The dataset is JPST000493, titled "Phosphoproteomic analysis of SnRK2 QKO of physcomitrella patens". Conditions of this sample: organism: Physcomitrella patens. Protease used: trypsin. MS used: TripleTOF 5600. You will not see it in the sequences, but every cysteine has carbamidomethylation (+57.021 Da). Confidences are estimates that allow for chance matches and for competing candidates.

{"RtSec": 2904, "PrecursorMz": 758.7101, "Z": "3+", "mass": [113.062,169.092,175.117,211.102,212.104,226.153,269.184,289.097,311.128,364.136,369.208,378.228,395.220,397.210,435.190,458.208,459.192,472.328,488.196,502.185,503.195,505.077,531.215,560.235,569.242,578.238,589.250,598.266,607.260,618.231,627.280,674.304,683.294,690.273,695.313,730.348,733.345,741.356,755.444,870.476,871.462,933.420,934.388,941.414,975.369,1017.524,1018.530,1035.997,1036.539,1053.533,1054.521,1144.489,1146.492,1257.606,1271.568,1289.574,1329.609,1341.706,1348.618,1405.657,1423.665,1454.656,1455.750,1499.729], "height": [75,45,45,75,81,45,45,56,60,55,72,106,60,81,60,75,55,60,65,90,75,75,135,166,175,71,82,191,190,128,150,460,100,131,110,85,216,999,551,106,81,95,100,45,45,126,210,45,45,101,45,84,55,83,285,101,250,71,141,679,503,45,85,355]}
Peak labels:
| m/z | ion |
|---|---|
| 175.117 | y1 |
| 472.328 | y4 |
| 755.444 | y7 |
| 378.228 | y7++ |
| 870.476 | y8 |
| 1017.524 | y9 |
| 1341.706 | y12 |
| 458.208 | b5 |
| 618.231 | b6 |
| 1144.489 | b11 |
Putative peptide: GM[+15.9949]PGVCAPFPNIFDPADLLAR
Match probability: 0.90
Calculated monoisotopic mass: 2273.0973 Da; Precursor error: +4.9 ppm; Backbone bonds with an ion: 9 of 20; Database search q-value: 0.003; Order not shown by the fragments: G1-V5, A7-F9, P10-N11, P15-D17, L18-A20